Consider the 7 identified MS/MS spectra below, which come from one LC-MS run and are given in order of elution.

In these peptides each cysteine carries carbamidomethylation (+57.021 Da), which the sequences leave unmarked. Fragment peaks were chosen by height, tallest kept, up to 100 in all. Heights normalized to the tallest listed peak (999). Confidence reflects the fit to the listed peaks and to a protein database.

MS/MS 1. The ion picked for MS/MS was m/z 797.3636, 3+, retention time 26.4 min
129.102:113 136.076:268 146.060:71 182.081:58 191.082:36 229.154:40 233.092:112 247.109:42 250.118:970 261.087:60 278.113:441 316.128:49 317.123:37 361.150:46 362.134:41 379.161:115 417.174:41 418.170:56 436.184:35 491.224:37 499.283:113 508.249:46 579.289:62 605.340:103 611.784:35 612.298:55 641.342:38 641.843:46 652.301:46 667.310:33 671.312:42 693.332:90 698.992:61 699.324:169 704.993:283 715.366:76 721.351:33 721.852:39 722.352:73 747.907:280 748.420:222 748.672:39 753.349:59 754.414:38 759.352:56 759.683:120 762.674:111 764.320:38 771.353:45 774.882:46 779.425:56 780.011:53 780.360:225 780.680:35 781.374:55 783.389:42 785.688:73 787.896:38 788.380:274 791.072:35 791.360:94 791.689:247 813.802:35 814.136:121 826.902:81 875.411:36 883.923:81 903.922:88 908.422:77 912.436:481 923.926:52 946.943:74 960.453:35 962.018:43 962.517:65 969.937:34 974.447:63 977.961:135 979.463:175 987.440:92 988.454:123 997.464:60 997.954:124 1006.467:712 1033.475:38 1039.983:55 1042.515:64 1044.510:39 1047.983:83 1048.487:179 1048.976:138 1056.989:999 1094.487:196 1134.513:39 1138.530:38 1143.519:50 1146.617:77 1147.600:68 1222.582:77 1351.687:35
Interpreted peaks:
* 508.249 = y4
* 579.289 = y5
* 693.332 = y6
* 780.360 = y7
* 908.422 = y8
* 979.463 = y9
* 1094.487 = y10
* 1222.582 = y11
* 783.389 = y14++
* 826.902 = y15++
* 883.923 = y16++
* 912.436 = y17++
* 977.961 = y18++
* 1006.467 = y19++
* 671.312 = y19+++
* 1056.989 = y20++
* 704.993 = y20+++
* 1138.530 = y21++
* 759.352 = y21+++
* 278.113 = b2
* 379.161 = b3
* 436.184 = b4
* 491.224 = y4-NH3
* 774.882 = y14-NH3++
* 875.411 = y16-NH3++
* 903.922 = y17-NH3++
* 997.464 = y19-H2O++
* 997.954 = y19-NH3++
* 1047.983 = y20-H2O++
* 1048.487 = y20-NH3++
* 261.087 = b2-NH3
* 361.150 = b3-H2O
* 362.134 = b3-NH3
* 418.170 = b4-H2O
* 250.118 = a2
* 791.360 = parent-H2O+++
* 791.689 = parent-NH3+++
* 417.174 = int NSTN
* 136.076 = Imm-Y
* 759.683 = y21+++ isotope
Putative peptide: NYTGMGNSTNKKDAQSNAARDF (99%)

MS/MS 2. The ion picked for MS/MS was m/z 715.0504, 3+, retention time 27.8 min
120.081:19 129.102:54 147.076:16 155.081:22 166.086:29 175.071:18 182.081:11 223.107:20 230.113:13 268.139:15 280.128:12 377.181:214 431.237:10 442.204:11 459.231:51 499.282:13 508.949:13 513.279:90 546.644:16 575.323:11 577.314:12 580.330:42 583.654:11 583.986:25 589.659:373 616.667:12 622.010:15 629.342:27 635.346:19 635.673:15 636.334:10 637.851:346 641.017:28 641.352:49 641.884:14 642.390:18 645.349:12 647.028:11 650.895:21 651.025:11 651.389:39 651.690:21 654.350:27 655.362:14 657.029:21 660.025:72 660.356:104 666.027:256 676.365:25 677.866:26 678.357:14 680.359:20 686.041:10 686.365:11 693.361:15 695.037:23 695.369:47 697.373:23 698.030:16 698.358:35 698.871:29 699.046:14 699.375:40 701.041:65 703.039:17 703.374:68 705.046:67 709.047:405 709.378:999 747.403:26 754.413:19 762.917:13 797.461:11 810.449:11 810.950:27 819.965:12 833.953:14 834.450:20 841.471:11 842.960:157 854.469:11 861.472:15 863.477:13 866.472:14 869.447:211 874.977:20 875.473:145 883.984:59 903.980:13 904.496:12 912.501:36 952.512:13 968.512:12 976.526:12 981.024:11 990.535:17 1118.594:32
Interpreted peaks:
* 166.086 = y1
* 223.107 = y2
* 280.128 = y3
* 377.181 = y4
* 747.403 = y7
* 990.535 = y9
* 1118.594 = y10
* 637.851 = y11++
* 695.369 = y12++
* 842.960 = y15++
* 657.029 = y17+++
* 686.041 = y18+++
* 175.071 = b2
* 459.231 = b4
* 754.413 = b7
* 869.447 = b8
* 513.279 = b9++
* 698.871 = b12++
* 762.917 = b13++
* 883.984 = b15++
* 629.342 = y11-NH3++
* 686.365 = y12-H2O++
* 833.953 = y15-H2O++
* 834.450 = y15-NH3++
* 912.501 = y16-NH3++
* 976.526 = y17-NH3++
* 442.204 = b4-NH3
* 810.950 = b14-NH3++
* 874.977 = b15-H2O++
* 875.473 = b15-NH3++
* 952.512 = b17-NH3++
* 981.024 = b18-NH3++
* 147.076 = a2
* 431.237 = a4
* 709.047 = parent-H2O+++
* 709.378 = parent-NH3+++
* 155.081 = int PG
* 120.081 = Imm-F
* 699.375 = b12++ isotope
Putative peptide: SSQRPVVDRQSRKLEPGGF (99%)

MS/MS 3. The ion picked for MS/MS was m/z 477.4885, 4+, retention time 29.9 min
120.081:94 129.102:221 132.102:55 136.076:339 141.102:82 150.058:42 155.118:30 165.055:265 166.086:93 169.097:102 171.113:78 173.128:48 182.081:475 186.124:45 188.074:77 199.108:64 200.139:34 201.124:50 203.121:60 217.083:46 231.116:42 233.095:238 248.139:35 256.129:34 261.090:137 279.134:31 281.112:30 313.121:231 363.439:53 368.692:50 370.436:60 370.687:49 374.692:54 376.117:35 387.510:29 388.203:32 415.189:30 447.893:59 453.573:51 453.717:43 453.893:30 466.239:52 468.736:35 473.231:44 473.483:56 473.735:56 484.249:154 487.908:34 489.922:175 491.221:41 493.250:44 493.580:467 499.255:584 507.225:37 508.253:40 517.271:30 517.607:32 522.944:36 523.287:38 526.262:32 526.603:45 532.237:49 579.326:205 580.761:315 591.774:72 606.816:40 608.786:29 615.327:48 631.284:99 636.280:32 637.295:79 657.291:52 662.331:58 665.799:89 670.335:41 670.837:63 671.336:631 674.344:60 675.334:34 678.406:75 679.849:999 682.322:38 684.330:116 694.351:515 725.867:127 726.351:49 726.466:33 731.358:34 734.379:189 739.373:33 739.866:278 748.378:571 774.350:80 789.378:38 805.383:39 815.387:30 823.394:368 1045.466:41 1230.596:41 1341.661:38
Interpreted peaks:
* 182.081 = y1
* 313.121 = y2
* 682.322 = y11++
* 186.124 = b2
* 615.327 = b11++
* 679.849 = b12++
* 453.573 = b12+++
* 748.378 = b13++
* 499.255 = b13+++
* 169.097 = b2-NH3
* 606.816 = b11-NH3++
* 1341.661 = b12-NH3
* 670.837 = b12-H2O++
* 671.336 = b12-NH3++
* 739.373 = b13-H2O++
* 739.866 = b13-NH3++
* 473.231 = parent-NH3++++
* 203.121 = int VM-CO
* 217.083 = int ES
* 231.116 = int VM
* 136.076 = Imm-Y
* 473.483 = parent-NH3++++ isotope
* 473.735 = parent-NH3++++ 2nd isotope
Putative peptide: KGKTESEAREIEHVMY (90%)

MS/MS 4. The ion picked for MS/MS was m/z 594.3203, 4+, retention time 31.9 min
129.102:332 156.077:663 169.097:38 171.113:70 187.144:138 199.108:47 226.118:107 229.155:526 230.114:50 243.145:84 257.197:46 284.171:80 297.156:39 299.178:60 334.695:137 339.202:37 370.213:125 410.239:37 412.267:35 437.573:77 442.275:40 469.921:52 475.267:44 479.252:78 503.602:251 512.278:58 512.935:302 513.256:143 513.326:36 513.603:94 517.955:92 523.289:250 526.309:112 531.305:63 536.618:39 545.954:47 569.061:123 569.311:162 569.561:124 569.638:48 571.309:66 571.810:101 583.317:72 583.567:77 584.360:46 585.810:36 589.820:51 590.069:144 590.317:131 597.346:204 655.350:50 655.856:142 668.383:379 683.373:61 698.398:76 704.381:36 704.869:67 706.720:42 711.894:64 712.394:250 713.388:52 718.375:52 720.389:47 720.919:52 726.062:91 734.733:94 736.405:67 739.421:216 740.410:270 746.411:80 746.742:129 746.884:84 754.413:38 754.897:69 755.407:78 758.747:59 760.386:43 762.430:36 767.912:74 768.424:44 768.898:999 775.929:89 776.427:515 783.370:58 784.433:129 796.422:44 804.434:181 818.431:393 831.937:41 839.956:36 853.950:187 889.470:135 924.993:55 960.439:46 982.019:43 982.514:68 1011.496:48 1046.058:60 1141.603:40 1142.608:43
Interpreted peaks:
* 156.077 = y1
* 284.171 = y2
* 412.267 = y3
* 526.309 = y4
* 597.346 = y5
* 299.178 = y5++
* 668.383 = y6
* 334.695 = y6++
* 739.421 = y7
* 370.213 = y7++
* 531.305 = y15+++
* 683.373 = y19+++
* 726.062 = y20+++
* 569.061 = y21++++
* 199.108 = b2
* 783.370 = b7
* 704.869 = b13++
* 768.898 = b14++
* 512.935 = b14+++
* 818.431 = b15++
* 545.954 = b15+++
* 853.950 = b16++
* 569.638 = b16+++
* 889.470 = b17++
* 924.993 = b18++
* 982.019 = b19++
* 1046.058 = b20++
* 740.410 = b21+++
* 475.267 = y9-NH3++
* 760.386 = b14-NH3++
* 171.113 = a2
* 589.820 = parent-H2O++++
* 590.069 = parent-NH3++++
* 226.118 = int PQ
* 243.145 = int NK
* 257.197 = int KK
* 442.275 = int ANKK
* 569.311 = y21++++ isotope
* 569.561 = y21++++ 2nd isotope
* 590.317 = parent-NH3++++ isotope
* 982.514 = b19++ isotope
Putative peptide: TPQGQRDLDRIAGQVAAANKKH (99%)

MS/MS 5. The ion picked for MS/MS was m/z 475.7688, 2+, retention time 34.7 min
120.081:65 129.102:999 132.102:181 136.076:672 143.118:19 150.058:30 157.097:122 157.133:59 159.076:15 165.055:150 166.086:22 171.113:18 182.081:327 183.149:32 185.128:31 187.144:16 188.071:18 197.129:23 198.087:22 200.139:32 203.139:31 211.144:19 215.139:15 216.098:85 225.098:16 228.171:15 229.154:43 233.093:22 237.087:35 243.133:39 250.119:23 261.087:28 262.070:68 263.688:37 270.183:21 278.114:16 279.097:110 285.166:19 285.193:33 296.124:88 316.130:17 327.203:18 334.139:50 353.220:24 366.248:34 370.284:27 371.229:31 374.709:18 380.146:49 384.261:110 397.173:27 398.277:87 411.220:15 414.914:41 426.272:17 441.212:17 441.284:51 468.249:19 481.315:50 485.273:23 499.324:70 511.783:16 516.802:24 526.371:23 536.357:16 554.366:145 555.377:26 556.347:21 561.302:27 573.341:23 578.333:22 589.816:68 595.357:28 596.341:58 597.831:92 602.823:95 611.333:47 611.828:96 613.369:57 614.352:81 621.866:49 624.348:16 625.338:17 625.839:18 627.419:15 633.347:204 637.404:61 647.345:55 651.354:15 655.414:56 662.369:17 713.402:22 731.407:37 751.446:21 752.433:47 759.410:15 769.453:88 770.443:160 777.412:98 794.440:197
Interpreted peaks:
* 182.081 = y1
* 296.124 = y2
* 397.173 = y3
* 794.440 = y7
* 157.097 = b2
* 285.193 = b3
* 384.261 = b4
* 441.284 = b5
* 554.366 = b6
* 655.414 = b7
* 769.453 = b8
* 278.114 = y2-H2O
* 279.097 = y2-NH3
* 380.146 = y3-NH3
* 777.412 = y7-NH3
* 366.248 = b4-H2O
* 536.357 = b6-H2O
* 637.404 = b7-H2O
* 751.446 = b8-H2O
* 752.433 = b8-NH3
* 129.102 = a2
* 526.371 = a6
* 627.419 = a7
* 143.118 = int GL-CO
* 171.113 = int GL
* 187.144 = int LT-CO
* 197.129 = int LT-H2O
* 198.087 = int TN-H2O
* 215.139 = int LT
* 216.098 = int TN
* 228.171 = int VK
* 270.183 = int VGL
* 371.229 = int VGLT
* 398.277 = int KVGL
* 136.076 = Imm-Y
Putative peptide: GVKVGLTNY (99%)

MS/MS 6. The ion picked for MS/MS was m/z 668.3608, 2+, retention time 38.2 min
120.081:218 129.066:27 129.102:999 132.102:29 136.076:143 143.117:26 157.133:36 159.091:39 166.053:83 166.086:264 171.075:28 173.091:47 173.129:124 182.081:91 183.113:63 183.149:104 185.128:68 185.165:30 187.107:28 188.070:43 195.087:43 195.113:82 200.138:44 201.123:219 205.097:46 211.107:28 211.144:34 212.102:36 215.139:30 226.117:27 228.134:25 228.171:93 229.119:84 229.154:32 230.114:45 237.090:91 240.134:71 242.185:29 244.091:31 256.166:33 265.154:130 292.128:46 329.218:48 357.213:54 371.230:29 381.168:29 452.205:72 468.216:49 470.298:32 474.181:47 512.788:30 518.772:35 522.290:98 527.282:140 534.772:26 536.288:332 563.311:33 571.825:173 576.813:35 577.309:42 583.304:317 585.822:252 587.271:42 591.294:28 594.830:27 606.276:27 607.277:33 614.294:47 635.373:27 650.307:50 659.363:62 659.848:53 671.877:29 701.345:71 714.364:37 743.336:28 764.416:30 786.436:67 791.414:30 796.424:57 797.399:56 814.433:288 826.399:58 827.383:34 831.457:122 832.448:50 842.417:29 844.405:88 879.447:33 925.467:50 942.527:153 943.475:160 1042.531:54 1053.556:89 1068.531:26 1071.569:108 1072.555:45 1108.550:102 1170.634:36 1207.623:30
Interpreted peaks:
* 166.086 = y1
* 265.154 = y2
* 522.290 = y4
* 635.373 = y5
* 764.416 = y6
* 879.447 = y7
* 1108.550 = y9
* 1207.623 = y10
* 228.171 = b2
* 329.218 = b3
* 701.345 = b6
* 814.433 = b7
* 942.527 = b8
* 1071.569 = b9
* 536.288 = b9++
* 1170.634 = b10
* 585.822 = b10++
* 211.144 = b2-NH3
* 796.424 = b7-H2O
* 797.399 = b7-NH3
* 1053.556 = b9-H2O
* 527.282 = b9-H2O++
* 576.813 = b10-H2O++
* 577.309 = b10-NH3++
* 786.436 = a7
* 659.363 = parent-H2O++
* 659.848 = parent-NH3++
* 357.213 = int KEV
* 371.230 = int ELK
* 470.298 = int LKEV
* 474.181 = int TQDE
* 120.081 = Imm-F
Putative peptide: KVTQDELKEVF (99%)

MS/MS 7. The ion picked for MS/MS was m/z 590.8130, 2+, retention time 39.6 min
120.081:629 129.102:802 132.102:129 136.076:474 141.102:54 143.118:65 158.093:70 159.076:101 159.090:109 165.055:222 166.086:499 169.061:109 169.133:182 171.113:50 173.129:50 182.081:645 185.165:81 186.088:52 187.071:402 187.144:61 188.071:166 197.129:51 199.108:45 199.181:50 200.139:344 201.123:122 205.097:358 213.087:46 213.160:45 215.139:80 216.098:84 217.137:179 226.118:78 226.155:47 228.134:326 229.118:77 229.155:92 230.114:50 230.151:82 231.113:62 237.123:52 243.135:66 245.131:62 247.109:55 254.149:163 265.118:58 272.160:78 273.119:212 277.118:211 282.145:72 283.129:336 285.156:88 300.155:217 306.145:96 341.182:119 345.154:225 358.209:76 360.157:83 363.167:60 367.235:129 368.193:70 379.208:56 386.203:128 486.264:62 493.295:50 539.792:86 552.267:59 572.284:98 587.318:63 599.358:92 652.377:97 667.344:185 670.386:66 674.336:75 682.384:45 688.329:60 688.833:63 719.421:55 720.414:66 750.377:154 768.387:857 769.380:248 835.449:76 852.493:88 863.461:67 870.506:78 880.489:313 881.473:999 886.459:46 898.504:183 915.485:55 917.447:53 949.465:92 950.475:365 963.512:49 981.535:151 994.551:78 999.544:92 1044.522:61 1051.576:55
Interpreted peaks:
* 182.081 = y1
* 283.129 = y2
* 667.344 = y5
* 768.387 = y6
* 881.473 = y7
* 994.551 = y8
* 1051.576 = y9
* 187.071 = b2
* 300.155 = b3
* 670.386 = b6
* 898.504 = b8
* 999.544 = b9
* 265.118 = y2-H2O
* 750.377 = y6-H2O
* 863.461 = y7-H2O
* 169.061 = b2-H2O
* 282.145 = b3-H2O
* 652.377 = b6-H2O
* 880.489 = b8-H2O
* 981.535 = b9-H2O
* 159.076 = a2
* 272.160 = a3
* 870.506 = a8
* 486.264 = int TRVE
* 136.076 = Imm-Y
Putative peptide: EGIITRVETY (99%)

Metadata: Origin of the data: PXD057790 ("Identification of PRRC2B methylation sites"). The sample was obtained from Homo sapiens. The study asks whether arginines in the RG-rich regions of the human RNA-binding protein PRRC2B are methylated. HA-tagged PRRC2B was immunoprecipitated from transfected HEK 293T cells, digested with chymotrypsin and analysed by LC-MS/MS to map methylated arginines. The digesting enzyme was chymotrypsin. Fragmentation by HCD; spectra measured on Q Exactive.